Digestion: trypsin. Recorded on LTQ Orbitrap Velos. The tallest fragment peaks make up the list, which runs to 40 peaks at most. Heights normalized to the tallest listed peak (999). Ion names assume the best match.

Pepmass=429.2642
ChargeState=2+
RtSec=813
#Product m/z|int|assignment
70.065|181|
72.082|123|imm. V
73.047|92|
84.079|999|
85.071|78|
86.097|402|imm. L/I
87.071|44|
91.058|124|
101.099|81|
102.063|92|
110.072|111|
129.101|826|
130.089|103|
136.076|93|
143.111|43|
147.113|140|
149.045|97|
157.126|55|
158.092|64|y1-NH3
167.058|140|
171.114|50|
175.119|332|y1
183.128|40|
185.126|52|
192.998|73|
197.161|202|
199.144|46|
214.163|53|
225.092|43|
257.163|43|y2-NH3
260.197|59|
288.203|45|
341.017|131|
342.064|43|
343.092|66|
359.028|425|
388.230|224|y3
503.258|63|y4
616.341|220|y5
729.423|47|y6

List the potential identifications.
KIIDNVR
ID confidence: very high, 99%
Close rivals: none

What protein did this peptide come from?
Cytoplasmic dynein 1 heavy chain 1 (Dync1h1, Q9JHU4), residues 2284 to 2290.

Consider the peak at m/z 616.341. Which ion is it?
That peak, m/z 616.341, is y5: the last 5 residues (IDNVR), charge 1+.